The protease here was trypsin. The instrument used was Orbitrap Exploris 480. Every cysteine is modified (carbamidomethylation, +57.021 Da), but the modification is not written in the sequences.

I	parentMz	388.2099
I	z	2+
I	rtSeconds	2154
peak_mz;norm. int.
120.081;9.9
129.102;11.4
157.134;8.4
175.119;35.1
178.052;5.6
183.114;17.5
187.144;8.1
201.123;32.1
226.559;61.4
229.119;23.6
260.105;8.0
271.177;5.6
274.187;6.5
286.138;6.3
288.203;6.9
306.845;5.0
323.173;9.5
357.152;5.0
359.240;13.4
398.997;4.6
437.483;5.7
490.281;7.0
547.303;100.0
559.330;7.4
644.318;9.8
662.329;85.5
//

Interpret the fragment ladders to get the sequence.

The precursor m/z of 388.2099 at charge 2+ translates to a neutral mass of 774.405 Da.

From the C-terminus, the y series, with water plus one proton (19.018) as its origin:
y1 175.119: +156.101 = R
y2 288.203: +113.084 = L/I
y3 359.240: +71.037 = A
y4 490.281: +131.041 = M
y5 547.303: +57.022 = G
y6 662.329: +115.026 = D
The gap from the last y ion to the whole peptide (MH+) is 113.08, which corresponds to L/I

b series from the N-terminal end, starting value H+ (1.007):
b2 229.119: +228.112 = possibly D + L/I, or E + V, or M + P
b3 286.138: +57.019 = G

The match is LDGMALR (calculated mass 774.406 Da). The steps do not tell L from I, so the letters chosen there are not shown by the ladders.

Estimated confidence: 99%
Peak identities: 547.30 (y5), 662.33 (y6), 175.12 (y1), 201.12 (a2), 229.12 (b2), 359.24 (y3), 644.32 (y6-H2O), 260.11 (int GMA), 490.28 (y4), 288.20 (y2), 286.14 (b3), 271.18 (y2-NH3)